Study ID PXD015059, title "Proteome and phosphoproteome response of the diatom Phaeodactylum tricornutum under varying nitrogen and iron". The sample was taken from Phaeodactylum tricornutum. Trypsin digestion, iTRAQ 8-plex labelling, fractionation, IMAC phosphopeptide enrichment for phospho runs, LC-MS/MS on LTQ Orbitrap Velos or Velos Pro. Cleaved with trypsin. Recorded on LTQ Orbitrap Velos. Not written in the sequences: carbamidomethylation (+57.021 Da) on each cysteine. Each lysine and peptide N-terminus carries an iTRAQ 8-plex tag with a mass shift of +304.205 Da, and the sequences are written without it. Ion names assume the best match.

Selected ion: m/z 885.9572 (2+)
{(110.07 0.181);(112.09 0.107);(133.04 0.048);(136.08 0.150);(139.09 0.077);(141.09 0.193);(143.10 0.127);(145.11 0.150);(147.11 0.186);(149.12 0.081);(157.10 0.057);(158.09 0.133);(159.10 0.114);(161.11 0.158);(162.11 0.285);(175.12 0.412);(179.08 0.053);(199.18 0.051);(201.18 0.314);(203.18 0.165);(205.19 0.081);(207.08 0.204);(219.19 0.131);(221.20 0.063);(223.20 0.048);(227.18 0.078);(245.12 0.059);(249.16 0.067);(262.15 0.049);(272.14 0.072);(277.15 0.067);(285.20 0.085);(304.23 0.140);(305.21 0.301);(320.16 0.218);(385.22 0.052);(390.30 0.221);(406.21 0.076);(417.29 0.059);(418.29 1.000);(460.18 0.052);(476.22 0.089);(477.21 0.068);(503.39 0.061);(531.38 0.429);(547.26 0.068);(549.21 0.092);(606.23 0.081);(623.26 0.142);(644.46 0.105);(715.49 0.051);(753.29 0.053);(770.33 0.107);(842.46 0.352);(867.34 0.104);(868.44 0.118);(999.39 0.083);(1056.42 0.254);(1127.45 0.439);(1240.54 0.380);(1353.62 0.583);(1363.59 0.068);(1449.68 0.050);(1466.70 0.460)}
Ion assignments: y(1) 175.12, y(2) 262.15, y(4) 406.21, y(6) 623.26, y(7) 770.33, y(9) 999.39, y(10) 1056.42, y(11) 1127.45, y(12) 1240.54, y(13) 1353.62, b(1) 418.29, b(2) 531.38, b(3) 644.46, b(4) 715.49, y(1)-NH3 158.09, y(2)-NH3 245.12, y(5)-NH3 549.21, y(6)-NH3 606.23, y(7)-NH3 753.29, y(8)-NH3 867.34, a(1) 390.30, a(2) 503.39, int(LI-CO) 199.18, int(LI) 227.18, imm(R-NH3) 112.09, imm(C(cam)) 133.04
Best hit: ILIAGDNFGCGSSR
Probability correct: 0.99
Also possible: none found
Modified residues: only the fixed ones
Molecular formula: C68[13C]7H123N22[15N]O24S
Monoisotopic mass: 1769.9037 Da
Mass error: -2.2 ppm
Cleavages seen: 10 of 13
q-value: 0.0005
Protein match: 3-isopropylmalate dehydratase (PTTT1_LOCUS3400, A0A8J9RZE3)
Neutral mass: 1769.900 Da
Order not shown by the fragments: D6-N7, G9-C10, G11-S12